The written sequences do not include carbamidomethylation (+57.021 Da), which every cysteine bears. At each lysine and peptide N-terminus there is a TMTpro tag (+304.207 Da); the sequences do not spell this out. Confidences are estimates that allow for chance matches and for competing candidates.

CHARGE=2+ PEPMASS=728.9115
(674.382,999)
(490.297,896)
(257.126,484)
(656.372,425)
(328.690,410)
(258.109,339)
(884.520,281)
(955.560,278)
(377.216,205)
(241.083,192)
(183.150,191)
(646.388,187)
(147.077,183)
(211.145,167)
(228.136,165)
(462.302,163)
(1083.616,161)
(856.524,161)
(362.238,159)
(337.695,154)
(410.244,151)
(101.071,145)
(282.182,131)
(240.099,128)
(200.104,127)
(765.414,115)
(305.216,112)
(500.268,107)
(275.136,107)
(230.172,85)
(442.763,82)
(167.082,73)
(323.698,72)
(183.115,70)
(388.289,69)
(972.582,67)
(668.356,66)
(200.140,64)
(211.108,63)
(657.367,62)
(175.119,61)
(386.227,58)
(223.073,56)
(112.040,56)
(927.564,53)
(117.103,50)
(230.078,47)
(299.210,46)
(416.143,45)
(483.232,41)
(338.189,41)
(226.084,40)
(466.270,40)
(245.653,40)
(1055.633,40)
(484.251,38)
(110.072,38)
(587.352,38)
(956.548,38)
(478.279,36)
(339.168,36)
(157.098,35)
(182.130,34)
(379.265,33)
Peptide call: GQPSPLAQVQQ
Match probability: 99%
Theoretical neutral mass: 1455.8006 Da; Precursor mass error: +5.4 ppm; Backbone bonds with an ion: 9 of 10; Organism: Mus musculus; Observed mass: 1455.808 Da
Fragment ions:
(674.382,999) b4
(490.297,896) b2
(257.126,484) y2-H2O
(656.372,425) b4-H2O
(328.690,410) unassigned
(258.109,339) y2-NH3
(884.520,281) b6
(955.560,278) b7
(377.216,205) unassigned
(241.083,192) unassigned
(183.150,191) internal PL-CO
(646.388,187) a4
(147.077,183) y1
(211.145,167) internal PL
(228.136,165) internal QV
(462.302,163) a2
(1083.616,161) b8
(856.524,161) a6
(362.238,159) b1
(337.695,154) unassigned
(410.244,151) internal PLAQ
(101.071,145) imm Q
(282.182,131) internal PLA
(240.099,128) unassigned
(200.104,127) internal AQ
(765.414,115) unassigned
(305.216,112) cleaved tag
(500.268,107) unassigned
(275.136,107) y2
(230.172,85) unassigned
(442.763,82) unassigned
(167.082,73) unassigned
(323.698,72) unassigned
(183.115,70) unassigned
(388.289,69) unassigned
(972.582,67) unassigned
(668.356,66) unassigned
(200.140,64) internal QV-CO
(211.108,63) unassigned
(657.367,62) unassigned
(175.119,61) unassigned
(386.227,58) unassigned
(223.073,56) unassigned
(112.040,56) unassigned
(927.564,53) a7
(117.103,50) unassigned
(230.078,47) unassigned
(299.210,46) unassigned
(416.143,45) unassigned
(483.232,41) unassigned
(338.189,41) unassigned
(226.084,40) unassigned
(466.270,40) internal PSPLA
(245.653,40) unassigned
(1055.633,40) unassigned
(484.251,38) y4-H2O
(110.072,38) unassigned
(587.352,38) b3
(956.548,38) unassigned
(478.279,36) unassigned
(339.168,36) unassigned
(157.098,35) unassigned
(182.130,34) unassigned
(379.265,33) unassigned

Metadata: Source species: Mus musculus. enzyme=trypsin. Data acquired on Orbitrap Fusion Lumos.